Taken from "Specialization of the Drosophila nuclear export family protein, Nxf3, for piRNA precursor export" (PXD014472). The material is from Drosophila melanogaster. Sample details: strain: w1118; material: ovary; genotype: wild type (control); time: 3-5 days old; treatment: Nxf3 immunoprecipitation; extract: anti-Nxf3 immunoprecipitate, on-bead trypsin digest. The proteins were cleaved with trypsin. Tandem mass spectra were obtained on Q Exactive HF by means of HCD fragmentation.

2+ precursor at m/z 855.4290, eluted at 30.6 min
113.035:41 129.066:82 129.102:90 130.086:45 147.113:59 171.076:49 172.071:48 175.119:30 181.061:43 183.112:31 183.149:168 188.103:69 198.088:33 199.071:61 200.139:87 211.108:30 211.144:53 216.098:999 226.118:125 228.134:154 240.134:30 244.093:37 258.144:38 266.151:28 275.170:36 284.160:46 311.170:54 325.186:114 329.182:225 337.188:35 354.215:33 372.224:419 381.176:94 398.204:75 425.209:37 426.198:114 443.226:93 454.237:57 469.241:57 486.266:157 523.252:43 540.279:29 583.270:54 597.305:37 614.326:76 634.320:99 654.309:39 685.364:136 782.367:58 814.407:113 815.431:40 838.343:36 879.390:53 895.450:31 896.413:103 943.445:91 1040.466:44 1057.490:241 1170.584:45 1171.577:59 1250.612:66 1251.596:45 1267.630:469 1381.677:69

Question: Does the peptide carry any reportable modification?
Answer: No, there is none to report.

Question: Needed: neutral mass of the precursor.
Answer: It comes to 1708.843 Da, via (m/z − 1.00728) × 2.

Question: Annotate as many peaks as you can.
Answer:
y_1+ +K	147.113
y_2+ +Q	275.170
y_3+ +P	372.224
y_4+ +N	486.266
y_5+ +Q	614.326
y_6+ +A	685.364
y_7+ +E	814.407
y_8+ +E	943.445
y_9+ +N	1057.490
y_10+ +I	1170.584
y_11+ +P	1267.630
y_11++	634.320
y_12+ +N	1381.677
b_2+ +TN	216.098
b_3+ +L	329.182
b_4+ +N	443.226
b_5+ +P	540.279
y_1-H2O+	129.102
y_1-NH3+	130.086
y_2-NH3+	258.144
y_3-H2O+	354.215
y_4-NH3+	469.241
y_5-NH3+	597.305
y_9-NH3+	1040.466
y_11-NH3+	1250.612
b_2-H2O+	198.088
b_2-NH3+	199.071
b_3-H2O+	311.170
b_4-NH3+	426.198
b_5-NH3+	523.252
a_2+	188.103
internal PI-CO	183.149
internal NL-CO	200.139
internal PI	211.144
internal PQ	226.118
internal NL	228.134
internal NE	244.093
internal LNP	325.186
internal PINEE	583.270
internal PINEEA	654.309

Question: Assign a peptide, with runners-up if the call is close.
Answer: TNLNPINEEAQNPQK
Confidence: high, 99%